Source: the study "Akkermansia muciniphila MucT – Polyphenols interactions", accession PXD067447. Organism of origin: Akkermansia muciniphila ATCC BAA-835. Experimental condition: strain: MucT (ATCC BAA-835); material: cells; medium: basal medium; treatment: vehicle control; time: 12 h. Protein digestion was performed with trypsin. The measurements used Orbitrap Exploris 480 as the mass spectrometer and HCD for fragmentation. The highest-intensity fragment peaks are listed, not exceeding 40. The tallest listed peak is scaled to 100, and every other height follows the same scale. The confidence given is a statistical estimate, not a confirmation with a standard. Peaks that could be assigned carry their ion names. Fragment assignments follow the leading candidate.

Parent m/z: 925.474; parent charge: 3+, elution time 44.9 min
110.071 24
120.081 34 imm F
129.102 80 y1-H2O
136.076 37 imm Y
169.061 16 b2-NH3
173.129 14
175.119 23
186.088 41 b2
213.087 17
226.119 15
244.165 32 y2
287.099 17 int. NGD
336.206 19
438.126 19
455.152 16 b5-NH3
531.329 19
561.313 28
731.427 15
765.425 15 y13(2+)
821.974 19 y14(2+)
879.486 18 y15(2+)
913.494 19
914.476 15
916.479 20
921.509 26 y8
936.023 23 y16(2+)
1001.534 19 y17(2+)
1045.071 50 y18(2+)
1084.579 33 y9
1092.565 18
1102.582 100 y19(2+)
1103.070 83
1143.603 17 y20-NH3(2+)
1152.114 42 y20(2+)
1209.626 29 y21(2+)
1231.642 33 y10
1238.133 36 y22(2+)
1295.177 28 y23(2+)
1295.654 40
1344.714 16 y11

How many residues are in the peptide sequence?
It has 25 residues.

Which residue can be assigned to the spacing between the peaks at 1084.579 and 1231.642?
The gap amounts to 147.063; the matching residue is phenylalanine (F) at residue mass 147.068.

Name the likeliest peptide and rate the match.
{"ANNGDVDSMLDLGKLFYTGSRLYPK": "high"}

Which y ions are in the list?
y2, y8, y9, y10, y11, y13, y14, y15, y16, y17, y18, y19, y20, y21, y22 and y23.

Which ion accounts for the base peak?
The m/z 1102.582 peak is y19(2+), meaning the last 19 residues (DSMLDLGKLFYTGSRLYPK), charge 2+.